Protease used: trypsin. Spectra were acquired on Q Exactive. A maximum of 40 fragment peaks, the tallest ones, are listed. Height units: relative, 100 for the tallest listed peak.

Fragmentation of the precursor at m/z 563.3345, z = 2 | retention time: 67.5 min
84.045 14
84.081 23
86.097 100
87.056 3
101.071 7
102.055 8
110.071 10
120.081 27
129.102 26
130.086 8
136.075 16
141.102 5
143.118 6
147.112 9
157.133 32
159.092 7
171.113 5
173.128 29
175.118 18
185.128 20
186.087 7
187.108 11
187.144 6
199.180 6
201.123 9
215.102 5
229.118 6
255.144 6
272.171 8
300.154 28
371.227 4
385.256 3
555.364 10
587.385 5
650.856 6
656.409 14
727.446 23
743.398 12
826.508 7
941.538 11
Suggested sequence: ALDVATGILPR (confidence 0.99)
Precursor mass error: -0.8 ppm | Bonds covered: 8 of 10 | Precursor neutral mass: 1124.654 Da
Fragment matches:
84.045 14 n/a
84.081 23 n/a
86.097 100 Imm-L/I
87.056 3 n/a
101.071 7 n/a
102.055 8 n/a
110.071 10 n/a
120.081 27 n/a
129.102 26 n/a
130.086 8 n/a
136.075 16 n/a
141.102 5 n/a
143.118 6 internal-VA-CO
147.112 9 n/a
157.133 32 a2
159.092 7 n/a
171.113 5 internal-VA
173.128 29 n/a
175.118 18 y1
185.128 20 b2
186.087 7 n/a
187.108 11 internal-DV-CO
187.144 6 n/a
199.180 6 n/a
201.123 9 internal-LD-CO
215.102 5 internal-DV
229.118 6 internal-LD
255.144 6 y2-NH3
272.171 8 y2
300.154 28 b3
371.227 4 n/a
385.256 3 y3
555.364 10 y5
587.385 5 n/a
650.856 6 n/a
656.409 14 y6
727.446 23 y7
743.398 12 n/a
826.508 7 y8
941.538 11 y9